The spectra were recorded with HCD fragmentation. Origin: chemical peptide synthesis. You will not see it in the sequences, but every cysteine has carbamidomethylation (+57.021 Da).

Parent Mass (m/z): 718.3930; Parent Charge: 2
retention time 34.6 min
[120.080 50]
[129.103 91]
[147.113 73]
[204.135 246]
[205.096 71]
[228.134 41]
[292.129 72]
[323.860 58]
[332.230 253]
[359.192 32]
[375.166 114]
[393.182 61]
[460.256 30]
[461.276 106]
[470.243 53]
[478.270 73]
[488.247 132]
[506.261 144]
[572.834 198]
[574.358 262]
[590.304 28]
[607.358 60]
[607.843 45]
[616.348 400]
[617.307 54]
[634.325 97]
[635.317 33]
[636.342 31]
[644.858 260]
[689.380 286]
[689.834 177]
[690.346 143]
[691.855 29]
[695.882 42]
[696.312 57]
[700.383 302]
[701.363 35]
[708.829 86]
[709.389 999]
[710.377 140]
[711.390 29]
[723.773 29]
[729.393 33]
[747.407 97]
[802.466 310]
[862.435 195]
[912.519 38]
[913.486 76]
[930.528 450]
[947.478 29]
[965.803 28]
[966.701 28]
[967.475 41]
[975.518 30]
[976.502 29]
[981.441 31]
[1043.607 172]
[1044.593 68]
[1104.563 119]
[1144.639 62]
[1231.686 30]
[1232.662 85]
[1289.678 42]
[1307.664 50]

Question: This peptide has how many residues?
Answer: 13 amino acid residues.

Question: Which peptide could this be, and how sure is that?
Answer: FGSTLQLDLEKGK (high, 99%)

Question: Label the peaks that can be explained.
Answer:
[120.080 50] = Imm-F
[129.103 91] = y1-H2O
[147.113 73] = y1
[204.135 246] = y2
[205.096 71] = b2
[228.134 41] = n/a
[292.129 72] = b3
[323.860 58] = n/a
[332.230 253] = y3
[359.192 32] = internal GSTL
[375.166 114] = b4-H2O
[393.182 61] = b4
[460.256 30] = n/a
[461.276 106] = y4
[470.243 53] = n/a
[478.270 73] = a5
[488.247 132] = b5-H2O
[506.261 144] = b5
[572.834 198] = y10++
[574.358 262] = y5
[590.304 28] = n/a
[607.358 60] = n/a
[607.843 45] = y11-NH3++
[616.348 400] = y11++
[617.307 54] = n/a
[634.325 97] = b6
[635.317 33] = n/a
[636.342 31] = b12-H2O++
[644.858 260] = y12++
[689.380 286] = y6
[689.834 177] = n/a
[690.346 143] = n/a
[691.855 29] = n/a
[695.882 42] = n/a
[696.312 57] = n/a
[700.383 302] = n/a
[701.363 35] = n/a
[708.829 86] = n/a
[709.389 999] = parent-H2O++
[710.377 140] = n/a
[711.390 29] = n/a
[723.773 29] = n/a
[729.393 33] = b7-H2O
[747.407 97] = b7
[802.466 310] = y7
[862.435 195] = b8
[912.519 38] = y8-H2O
[913.486 76] = y8-NH3
[930.528 450] = y8
[947.478 29] = n/a
[965.803 28] = n/a
[966.701 28] = n/a
[967.475 41] = n/a
[975.518 30] = b9
[976.502 29] = n/a
[981.441 31] = n/a
[1043.607 172] = y9
[1044.593 68] = n/a
[1104.563 119] = b10
[1144.639 62] = y10
[1231.686 30] = y11
[1232.662 85] = b11
[1289.678 42] = b12
[1307.664 50] = n/a

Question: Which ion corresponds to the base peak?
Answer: m/z 709.389 = parent-H2O++; the whole peptide after loss of water.

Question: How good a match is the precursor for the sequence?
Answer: Calc. m/z 718.3932, error -0.3 ppm.

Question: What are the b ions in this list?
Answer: b2, b3, b4, b5, b6, b7, b8, b9, b10, b11 and b12.

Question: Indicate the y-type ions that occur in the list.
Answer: y1, y2, y3, y4, y5, y6, y7, y8, y9, y10, y11 and y12.